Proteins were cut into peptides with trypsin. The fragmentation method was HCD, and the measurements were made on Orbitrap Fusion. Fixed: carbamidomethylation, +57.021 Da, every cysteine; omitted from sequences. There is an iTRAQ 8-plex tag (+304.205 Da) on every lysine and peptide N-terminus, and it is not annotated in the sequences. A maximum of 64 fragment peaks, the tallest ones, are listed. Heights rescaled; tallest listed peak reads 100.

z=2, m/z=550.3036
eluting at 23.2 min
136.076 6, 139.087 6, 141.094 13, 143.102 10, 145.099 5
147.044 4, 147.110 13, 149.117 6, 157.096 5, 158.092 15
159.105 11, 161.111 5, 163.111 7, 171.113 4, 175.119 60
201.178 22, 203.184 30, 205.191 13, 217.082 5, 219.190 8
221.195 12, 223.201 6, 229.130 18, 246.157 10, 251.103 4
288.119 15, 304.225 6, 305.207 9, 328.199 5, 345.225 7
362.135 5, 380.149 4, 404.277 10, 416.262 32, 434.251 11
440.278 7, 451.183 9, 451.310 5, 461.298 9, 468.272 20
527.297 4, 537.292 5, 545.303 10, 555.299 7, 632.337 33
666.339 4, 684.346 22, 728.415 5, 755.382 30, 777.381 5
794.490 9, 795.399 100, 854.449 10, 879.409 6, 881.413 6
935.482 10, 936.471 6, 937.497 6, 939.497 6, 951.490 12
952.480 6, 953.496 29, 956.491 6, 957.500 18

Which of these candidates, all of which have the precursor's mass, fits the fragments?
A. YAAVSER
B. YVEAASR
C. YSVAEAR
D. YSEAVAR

The answer is D, YSEAVAR.

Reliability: high, 99%
Fragment matches: y(1) (175.119), y(2) (246.157), y(3) (345.225), y(4) (416.262), y(5) (545.303), y(6) (632.337), b(1) (468.272), b(2) (555.299), b(3) (684.346), b(4) (755.382), b(5) (854.449), y(1)-NH3 (158.092), y(2)-NH3 (229.130), y(3)-NH3 (328.199), y(5)-H2O (527.297), b(2)-H2O (537.292), b(3)-H2O (666.339), a(1) (440.278), SEA internal (288.119), Y immonium (136.076)